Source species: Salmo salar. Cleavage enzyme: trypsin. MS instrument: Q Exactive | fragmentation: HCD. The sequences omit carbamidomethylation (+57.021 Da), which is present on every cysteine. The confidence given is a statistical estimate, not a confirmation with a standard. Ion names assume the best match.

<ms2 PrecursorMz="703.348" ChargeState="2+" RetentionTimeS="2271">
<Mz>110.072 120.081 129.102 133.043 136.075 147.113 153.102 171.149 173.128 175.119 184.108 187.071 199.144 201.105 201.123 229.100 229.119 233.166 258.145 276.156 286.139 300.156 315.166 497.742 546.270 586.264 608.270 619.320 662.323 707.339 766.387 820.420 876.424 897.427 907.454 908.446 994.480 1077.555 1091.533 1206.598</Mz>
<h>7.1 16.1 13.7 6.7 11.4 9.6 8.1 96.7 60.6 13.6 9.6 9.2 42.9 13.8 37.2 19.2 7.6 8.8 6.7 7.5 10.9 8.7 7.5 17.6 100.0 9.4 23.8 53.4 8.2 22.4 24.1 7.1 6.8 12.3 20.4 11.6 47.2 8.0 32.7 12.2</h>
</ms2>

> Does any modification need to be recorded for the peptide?
No, none.

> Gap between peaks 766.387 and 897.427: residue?
The separation is 131.040, consistent with methionine (M) at residue mass 131.040.

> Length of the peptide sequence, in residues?
Length: 12 residues.

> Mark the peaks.
| m/z | ion |
|---|---|
| 175.119 | y1 +R |
| 619.320 | y5 |
| 766.387 | y6 +F |
| 897.427 | y7 +M |
| 994.480 | y8 +P |
| 497.742 | y8^2+ |
| 1091.533 | y9 +P |
| 546.270 | y9^2+ |
| 201.123 | b2 +SL |
| 315.166 | b3 +N |
| 173.128 | a2 |
| 201.105 | internal PM-CO |
| 229.100 | internal PM |
| 120.081 | imm F |
| 136.075 | imm Y |

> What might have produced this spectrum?
  SLNPPMFPSPYR	very high, 99%

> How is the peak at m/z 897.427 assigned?
The peak at m/z 897.427 is assigned to y7, which represents the last 7 residues (MFPSPYR), charge 1+.